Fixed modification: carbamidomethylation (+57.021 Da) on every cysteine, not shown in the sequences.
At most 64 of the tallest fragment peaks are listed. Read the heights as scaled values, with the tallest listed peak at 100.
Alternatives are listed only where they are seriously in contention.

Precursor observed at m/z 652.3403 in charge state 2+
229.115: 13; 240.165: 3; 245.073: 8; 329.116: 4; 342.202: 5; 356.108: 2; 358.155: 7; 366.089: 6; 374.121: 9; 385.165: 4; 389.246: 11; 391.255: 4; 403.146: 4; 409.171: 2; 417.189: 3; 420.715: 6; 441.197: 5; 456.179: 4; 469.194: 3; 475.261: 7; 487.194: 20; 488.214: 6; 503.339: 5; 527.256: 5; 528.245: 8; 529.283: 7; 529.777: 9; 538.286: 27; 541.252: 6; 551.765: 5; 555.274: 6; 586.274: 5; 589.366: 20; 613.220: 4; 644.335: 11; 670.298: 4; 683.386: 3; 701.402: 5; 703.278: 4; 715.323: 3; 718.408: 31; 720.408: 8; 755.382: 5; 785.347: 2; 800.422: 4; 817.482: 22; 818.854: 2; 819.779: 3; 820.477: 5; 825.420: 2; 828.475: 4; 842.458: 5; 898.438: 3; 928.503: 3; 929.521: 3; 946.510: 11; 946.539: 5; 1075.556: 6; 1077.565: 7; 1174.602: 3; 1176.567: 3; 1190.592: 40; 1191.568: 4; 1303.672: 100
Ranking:
* IDEEVESINKK	almost certain
Mods: none
Chemical formula: C55H94N14O22
Precursor error: -0.5 ppm
Matched intensity: 63%
Measured neutral mass: 1302.666 Da
Residues the ladder does not order: S7-I8, N9-K11
Labelled peaks:
229.115	b2
356.108	internal-DEE-H2O
358.155	b3
374.121	internal-DEE
389.246	y3
469.194	b4-H2O
487.194	b4
529.283	y9-H2O^2
529.777	y9-NH3^2
538.286	y9^2
586.274	b5
589.366	y5
715.323	b6
718.408	y6
817.482	y7
928.503	y8-H2O
946.510	y8
1075.556	y9
1190.592	y10
1303.672	p

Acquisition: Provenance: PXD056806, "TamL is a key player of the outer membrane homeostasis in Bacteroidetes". The biological material was derived from Flavobacterium johnsoniae. Recorded for this sample: medium: CYE medium. Protein cleavage by trypsin. Measurements were performed with timsTOF Pro as the instrument.